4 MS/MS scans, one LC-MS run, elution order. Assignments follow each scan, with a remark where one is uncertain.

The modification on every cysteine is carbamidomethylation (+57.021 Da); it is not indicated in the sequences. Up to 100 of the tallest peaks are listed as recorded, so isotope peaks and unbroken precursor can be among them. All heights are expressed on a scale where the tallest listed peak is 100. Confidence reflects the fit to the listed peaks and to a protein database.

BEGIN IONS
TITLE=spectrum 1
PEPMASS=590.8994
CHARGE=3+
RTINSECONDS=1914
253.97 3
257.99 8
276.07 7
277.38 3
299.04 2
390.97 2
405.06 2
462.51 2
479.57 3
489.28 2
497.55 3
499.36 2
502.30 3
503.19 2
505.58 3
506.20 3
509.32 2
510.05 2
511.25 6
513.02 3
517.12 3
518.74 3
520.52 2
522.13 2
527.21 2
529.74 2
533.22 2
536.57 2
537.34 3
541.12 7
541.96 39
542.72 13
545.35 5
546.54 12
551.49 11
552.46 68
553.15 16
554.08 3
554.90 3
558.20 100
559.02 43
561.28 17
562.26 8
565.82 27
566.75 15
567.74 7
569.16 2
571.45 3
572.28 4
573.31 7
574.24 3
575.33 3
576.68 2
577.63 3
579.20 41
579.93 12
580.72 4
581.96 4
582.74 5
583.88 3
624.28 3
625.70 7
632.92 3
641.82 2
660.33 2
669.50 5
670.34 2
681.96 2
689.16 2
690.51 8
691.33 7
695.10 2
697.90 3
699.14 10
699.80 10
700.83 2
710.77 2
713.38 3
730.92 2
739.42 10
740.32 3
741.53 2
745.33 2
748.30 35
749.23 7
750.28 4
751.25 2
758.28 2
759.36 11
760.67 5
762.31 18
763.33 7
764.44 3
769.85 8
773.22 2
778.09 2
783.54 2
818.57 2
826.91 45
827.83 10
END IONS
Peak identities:
m/z 276.07: y2+
m/z 506.20: y4+
m/z 558.20: parent-H3PO4+++
m/z 579.20: b5-NH3+ or y9-H2O++
m/z 641.82: b11-H3PO4++
m/z 699.14: b12-H3PO4++
m/z 739.42: b12-H2O++
m/z 748.30: b12++
m/z 759.36: y12++
Sequence: RPARDS[Phospho]EEEDDDEK
Estimated confidence: 98%
Also possible: none close
PTMs: phosphorylation on S6
Calculated mass: 1769.6741 Da
Error: +1.3 ppm
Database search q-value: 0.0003
Protein: Transmembrane protein 132D (Tmem132d, Q76HP3)
Precursor neutral mass: 1769.676 Da

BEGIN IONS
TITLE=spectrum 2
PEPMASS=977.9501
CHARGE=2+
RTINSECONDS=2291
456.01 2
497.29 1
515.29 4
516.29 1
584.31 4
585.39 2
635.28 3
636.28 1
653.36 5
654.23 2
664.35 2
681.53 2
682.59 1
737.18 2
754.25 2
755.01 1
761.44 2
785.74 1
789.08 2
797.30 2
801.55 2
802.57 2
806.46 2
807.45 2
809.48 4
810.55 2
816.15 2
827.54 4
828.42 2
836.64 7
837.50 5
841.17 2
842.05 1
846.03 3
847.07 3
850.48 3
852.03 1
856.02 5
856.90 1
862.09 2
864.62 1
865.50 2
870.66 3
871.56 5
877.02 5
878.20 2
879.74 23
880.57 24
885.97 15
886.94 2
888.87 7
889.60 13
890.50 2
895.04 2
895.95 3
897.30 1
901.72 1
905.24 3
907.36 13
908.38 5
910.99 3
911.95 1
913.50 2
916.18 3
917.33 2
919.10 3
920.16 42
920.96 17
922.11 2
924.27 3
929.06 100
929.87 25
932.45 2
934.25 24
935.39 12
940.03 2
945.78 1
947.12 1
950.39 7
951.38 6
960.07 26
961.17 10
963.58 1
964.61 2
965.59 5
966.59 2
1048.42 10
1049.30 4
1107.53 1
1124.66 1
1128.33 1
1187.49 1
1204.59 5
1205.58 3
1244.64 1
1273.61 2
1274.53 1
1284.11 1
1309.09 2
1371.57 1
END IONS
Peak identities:
m/z 515.29: y5+
m/z 516.29: y5+ isotope
m/z 653.36: b7-H3PO4+
m/z 654.23: b7-H3PO4+ isotope
m/z 809.48: y8-H3PO4+
m/z 850.48: y15++
m/z 885.97: y16++
m/z 889.60: y8-H2O+
m/z 890.50: y8-H2O+ isotope
m/z 907.36: y8+
m/z 908.38: y8+ isotope
m/z 929.06: parent-H3PO4++
m/z 934.25: y17++
m/z 950.39: b10-H3PO4+
m/z 1048.42: b10+
m/z 1049.30: b10+ isotope
m/z 1204.59: y11+
m/z 1205.58: y11+ isotope
Sequence: SPAEAKS[Phospho]PAEPKS[Phospho]PATVK
Estimated confidence: 95%
Also possible: none close
PTMs: phosphorylation on S7 and phosphorylation on S13
Calculated mass: 1953.8850 Da
Error: +0.3 ppm
Protein: Neurofilament heavy polypeptide (Nefh, P19246)
Precursor neutral mass: 1953.886 Da

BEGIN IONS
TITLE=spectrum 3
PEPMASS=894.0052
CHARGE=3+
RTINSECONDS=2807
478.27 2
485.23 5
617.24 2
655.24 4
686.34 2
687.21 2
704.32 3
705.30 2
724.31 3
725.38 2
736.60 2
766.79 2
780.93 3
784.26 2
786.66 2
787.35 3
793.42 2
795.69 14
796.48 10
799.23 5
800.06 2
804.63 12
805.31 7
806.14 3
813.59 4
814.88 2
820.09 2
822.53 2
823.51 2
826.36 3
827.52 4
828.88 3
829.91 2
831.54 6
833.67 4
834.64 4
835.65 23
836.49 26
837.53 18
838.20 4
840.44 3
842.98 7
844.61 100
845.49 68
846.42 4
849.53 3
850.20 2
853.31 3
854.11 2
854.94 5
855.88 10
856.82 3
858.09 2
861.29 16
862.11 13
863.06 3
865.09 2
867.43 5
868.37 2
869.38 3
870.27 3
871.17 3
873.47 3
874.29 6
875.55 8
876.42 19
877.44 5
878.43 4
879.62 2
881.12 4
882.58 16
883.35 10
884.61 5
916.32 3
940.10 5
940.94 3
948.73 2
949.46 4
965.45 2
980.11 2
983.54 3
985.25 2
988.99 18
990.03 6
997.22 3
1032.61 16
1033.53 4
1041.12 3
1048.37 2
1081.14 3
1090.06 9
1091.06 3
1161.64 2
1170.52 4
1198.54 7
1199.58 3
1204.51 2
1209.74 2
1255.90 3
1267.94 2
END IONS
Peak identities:
m/z 617.24: b6+
m/z 704.32: b7+
m/z 861.29: parent-H3PO4+++
m/z 916.32: b9+
m/z 1032.61: y19++
m/z 1090.06: y20++
Sequence: GLNGCDSPDPDADDSVGHSPES[Phospho]EDK
Estimated confidence: 65%
Also possible: GLNGCDSPDPDADDSVGHS[Phospho]PESEDK - 30%
Same sequence; the site is what is uncertain.
Protein: Myocyte-specific enhancer factor 2C (Mef2c, Q8CFN5)
Precursor neutral mass: 2678.994 Da

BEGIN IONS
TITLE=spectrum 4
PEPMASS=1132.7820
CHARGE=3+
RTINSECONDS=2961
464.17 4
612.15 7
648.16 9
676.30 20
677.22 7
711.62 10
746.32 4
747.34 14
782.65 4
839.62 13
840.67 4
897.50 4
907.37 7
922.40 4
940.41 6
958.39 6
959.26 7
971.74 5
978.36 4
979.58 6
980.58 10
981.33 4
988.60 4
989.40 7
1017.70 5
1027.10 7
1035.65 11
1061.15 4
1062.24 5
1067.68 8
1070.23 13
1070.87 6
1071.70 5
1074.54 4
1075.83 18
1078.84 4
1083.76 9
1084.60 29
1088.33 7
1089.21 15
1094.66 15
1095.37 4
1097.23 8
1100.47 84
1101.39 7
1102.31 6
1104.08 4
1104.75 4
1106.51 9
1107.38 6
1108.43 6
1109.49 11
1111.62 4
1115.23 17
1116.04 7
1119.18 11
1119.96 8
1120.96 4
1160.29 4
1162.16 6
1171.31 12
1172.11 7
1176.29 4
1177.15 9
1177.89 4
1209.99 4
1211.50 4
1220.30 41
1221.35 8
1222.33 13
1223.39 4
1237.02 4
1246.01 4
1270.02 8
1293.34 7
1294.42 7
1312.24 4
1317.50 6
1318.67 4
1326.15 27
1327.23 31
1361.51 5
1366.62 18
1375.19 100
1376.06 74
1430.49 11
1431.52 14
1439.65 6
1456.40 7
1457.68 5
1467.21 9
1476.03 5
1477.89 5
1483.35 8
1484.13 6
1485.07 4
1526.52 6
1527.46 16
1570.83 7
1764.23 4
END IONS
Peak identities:
m/z 464.17: y4+
m/z 648.16: b7+
m/z 676.30: y6+
m/z 677.22: y6+ isotope
m/z 711.62: y13++
m/z 747.34: y7+
m/z 839.62: y16++
m/z 907.37: y8+
m/z 940.41: b10-H2O+
m/z 958.39: b10+
m/z 978.36: y9+
m/z 980.58: y18++
m/z 1070.23: y20-H3PO4++
m/z 1100.47: parent-H3PO4+++
m/z 1119.18: y20++
m/z 1171.31: y22-H3PO4++
m/z 1209.99: b23++
m/z 1220.30: y22++
m/z 1222.33: y11+
m/z 1223.39: y11+ isotope
m/z 1312.24: b26-H3PO4++
m/z 1375.19: y25++
m/z 1430.49: y26-H2O++
m/z 1439.65: y26++
m/z 1467.21: b28++
m/z 1483.35: y27++
Sequence: EGASSSEPNVSDYNS[Phospho]DNAAKADEACAPDTESK
Estimated confidence: 75%
Also possible: EGASSSEPNVSDY[Phospho]NSDNAAKADEACAPDTESK - 15%; EGASSSEPNVS[Phospho]DYNSDNAAKADEACAPDTESK - 5%
Same sequence; the site is what is uncertain.
Protein: Diacylglycerol kinase gamma (Dgkg, Q91WG7)
Precursor neutral mass: 3395.324 Da

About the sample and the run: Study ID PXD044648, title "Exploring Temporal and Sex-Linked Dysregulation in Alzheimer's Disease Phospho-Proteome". Sample: Mus musculus. Global hippocampal phosphoproteome profiling of the 5XFAD familial Alzheimer's disease mouse model versus wild-type mice across three ages (three, six and nine months) with equal numbers of males and females. These runs belong to the nine-month time point. Experimental condition: material: hippocampus; time: 9 months of age; extract: TiO2-enriched phosphopeptides. Digestion: trypsin. Mass spectrometer: LTQ Orbitrap Elite. Fragmentation method: CID. Fragments were measured at unit resolution, so match them within 0.5 m/z.